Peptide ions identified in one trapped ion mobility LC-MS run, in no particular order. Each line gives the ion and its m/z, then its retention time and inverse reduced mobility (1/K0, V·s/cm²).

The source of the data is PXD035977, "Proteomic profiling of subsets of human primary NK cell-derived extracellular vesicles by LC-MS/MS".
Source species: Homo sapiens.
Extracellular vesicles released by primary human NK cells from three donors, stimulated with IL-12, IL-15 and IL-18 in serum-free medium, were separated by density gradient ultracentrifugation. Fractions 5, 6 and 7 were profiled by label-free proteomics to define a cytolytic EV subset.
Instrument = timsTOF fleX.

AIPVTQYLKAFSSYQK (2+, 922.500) RT 38.0 min; 1/K0 = 1.211
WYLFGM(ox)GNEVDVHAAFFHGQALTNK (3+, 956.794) RT 41.6 min; 1/K0 = 1.163
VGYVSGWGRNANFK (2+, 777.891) RT 60.4 min; 1/K0 = 1.069
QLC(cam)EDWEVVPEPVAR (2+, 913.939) RT 34.5 min; 1/K0 = 1.128
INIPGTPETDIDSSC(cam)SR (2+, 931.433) RT 26.3 min; 1/K0 = 1.128
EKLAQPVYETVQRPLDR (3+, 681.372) RT 53.2 min; 1/K0 = 0.963
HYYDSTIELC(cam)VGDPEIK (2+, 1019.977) RT 30.8 min; 1/K0 = 1.203
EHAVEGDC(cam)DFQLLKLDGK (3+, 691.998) RT 59.2 min; 1/K0 = 0.927
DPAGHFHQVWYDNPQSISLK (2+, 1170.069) RT 28.1 min; 1/K0 = 1.256
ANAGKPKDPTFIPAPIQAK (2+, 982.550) RT 18.6 min; 1/K0 = 1.166
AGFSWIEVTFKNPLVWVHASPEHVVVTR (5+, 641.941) RT 50.4 min; 1/K0 = 0.965
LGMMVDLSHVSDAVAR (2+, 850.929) RT 34.9 min; 1/K0 = 1.145
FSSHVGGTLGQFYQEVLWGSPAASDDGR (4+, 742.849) RT 46.6 min; 1/K0 = 0.964
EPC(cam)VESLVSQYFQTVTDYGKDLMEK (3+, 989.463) RT 60.8 min; 1/K0 = 1.057
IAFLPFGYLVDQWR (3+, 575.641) RT 59.7 min; 1/K0 = 0.891
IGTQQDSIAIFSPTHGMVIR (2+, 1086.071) RT 34.7 min; 1/K0 = 1.209
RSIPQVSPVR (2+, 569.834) RT 11.3 min; 1/K0 = 0.908
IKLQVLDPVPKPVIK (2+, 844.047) RT 27.5 min; 1/K0 = 1.156
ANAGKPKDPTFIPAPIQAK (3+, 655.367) RT 18.6 min; 1/K0 = 0.945
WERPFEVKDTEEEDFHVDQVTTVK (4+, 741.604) RT 27.8 min; 1/K0 = 0.998
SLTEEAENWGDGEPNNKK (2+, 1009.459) RT 17.2 min; 1/K0 = 1.179
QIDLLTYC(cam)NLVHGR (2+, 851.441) RT 33.1 min; 1/K0 = 1.127
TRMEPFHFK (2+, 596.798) RT 12.5 min; 1/K0 = 0.911
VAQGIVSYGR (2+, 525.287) RT 13.5 min; 1/K0 = 0.876
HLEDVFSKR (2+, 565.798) RT 11.3 min; 1/K0 = 0.928
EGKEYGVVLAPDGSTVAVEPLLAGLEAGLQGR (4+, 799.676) RT 57.1 min; 1/K0 = 1.089
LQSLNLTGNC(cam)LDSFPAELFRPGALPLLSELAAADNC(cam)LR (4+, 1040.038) RT 63.7 min; 1/K0 = 1.247